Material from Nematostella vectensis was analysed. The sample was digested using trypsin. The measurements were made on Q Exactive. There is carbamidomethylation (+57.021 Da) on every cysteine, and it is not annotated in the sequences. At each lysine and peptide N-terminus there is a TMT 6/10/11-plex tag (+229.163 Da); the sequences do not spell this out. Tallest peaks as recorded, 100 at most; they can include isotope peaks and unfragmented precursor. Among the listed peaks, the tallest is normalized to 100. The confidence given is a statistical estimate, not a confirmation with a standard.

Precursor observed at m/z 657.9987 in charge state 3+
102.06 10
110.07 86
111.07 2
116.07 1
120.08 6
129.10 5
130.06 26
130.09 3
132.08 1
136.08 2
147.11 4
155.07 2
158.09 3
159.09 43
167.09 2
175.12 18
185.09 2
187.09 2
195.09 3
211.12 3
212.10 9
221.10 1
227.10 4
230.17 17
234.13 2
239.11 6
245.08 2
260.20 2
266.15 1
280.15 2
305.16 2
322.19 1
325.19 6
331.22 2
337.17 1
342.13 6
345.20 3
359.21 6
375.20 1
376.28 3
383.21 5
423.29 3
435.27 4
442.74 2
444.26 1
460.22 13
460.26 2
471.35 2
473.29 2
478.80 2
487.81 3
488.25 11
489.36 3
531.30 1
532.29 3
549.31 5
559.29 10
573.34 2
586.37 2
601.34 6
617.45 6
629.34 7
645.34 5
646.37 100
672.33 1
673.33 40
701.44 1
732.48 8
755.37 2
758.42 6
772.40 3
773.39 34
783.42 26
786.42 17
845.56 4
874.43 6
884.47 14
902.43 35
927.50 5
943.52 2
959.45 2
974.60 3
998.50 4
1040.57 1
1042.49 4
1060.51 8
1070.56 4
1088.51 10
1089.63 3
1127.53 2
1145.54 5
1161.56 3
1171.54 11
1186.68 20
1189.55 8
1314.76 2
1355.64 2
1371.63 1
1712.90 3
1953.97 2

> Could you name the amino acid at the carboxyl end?
R (arginine).

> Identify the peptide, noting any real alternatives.
1. EELGDEWTHPNLFR [very high]

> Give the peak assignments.
immonium E 102.06, immonium H 110.07, immonium H iso1 111.07, immonium F 120.08, y1-NH3 158.09, immonium W 159.09, y1 175.12, int. TH-CO 211.12, int. PN 212.10, int. TH-H2O 221.10, intact tag 230.17, int. TH 239.11, int. DE 245.08, y2-NH3 305.16, y2 322.19, int. PNL 325.19, a1 331.22, b1 359.21, int. NLF 375.20, y3 435.27, y7++ 442.74, a2 460.26, b2 488.25, y4-NH3 532.29, y4 549.31, a3 573.34, b3 601.34, y5-NH3 629.34, y5 646.37, b5 773.39, y6 783.42, a6 874.43, y7 884.47, b6 902.43, a7 1060.51, y8 1070.56, b7 1088.51, a8 1161.56, b8-H2O 1171.54, b8 1189.55, y11 1371.63